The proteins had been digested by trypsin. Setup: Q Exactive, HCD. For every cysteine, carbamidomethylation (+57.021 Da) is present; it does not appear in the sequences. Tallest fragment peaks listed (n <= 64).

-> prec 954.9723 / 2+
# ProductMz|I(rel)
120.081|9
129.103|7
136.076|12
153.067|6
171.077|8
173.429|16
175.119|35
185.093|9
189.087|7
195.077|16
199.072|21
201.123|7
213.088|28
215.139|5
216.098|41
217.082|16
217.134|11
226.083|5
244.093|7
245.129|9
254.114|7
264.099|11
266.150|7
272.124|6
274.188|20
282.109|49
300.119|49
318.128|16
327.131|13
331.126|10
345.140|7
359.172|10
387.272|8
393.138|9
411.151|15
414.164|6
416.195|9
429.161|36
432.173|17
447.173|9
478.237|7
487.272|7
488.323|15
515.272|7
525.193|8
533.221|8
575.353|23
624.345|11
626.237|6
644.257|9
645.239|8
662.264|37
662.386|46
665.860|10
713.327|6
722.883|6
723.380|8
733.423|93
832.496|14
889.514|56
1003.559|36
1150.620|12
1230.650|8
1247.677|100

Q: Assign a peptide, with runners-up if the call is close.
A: [Acetyl]-STSENTPFNGVASSTIVR [99%]

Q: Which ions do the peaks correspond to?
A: 1247.677: y12; 733.423: y7; 889.514: y9; 300.119: b3-H2O; 662.386: y6; 216.098: internal NT; 662.264: b6; 1003.559: y10; 429.161: b4-H2O; 175.119: y1; 213.088: b2-H2O; 575.353: y5; 199.072: internal SE-H2O; 274.188: y2; 432.173: internal TSEN; 318.128: b3; 217.082: internal SE; 488.323: y4; 832.496: y8; 327.131: internal ENT-H2O; 1150.620: y11; 217.134: internal PF-CO; 624.345: y12++; 359.172: internal PFN; 665.860: y13-H2O++; 331.126: internal SEN; 447.173: b4; 120.081: F immonium; 644.257: b6-H2O; 245.129: internal PF; 416.195: internal PFNG; 645.239: b6-NH3; 171.077: internal TS-H2O; 1230.650: y12-NH3; 387.272: y3; 723.380: y14-NH3++; 189.087: internal TS; 345.140: internal ENT; 244.093: internal EN; 722.883: y14-H2O++; 215.139: internal TI; 226.083: internal EN-H2O

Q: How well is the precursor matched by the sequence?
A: The theoretical m/z is 954.9685, which gives an error of +4.0 ppm.

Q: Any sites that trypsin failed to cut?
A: Count: 0.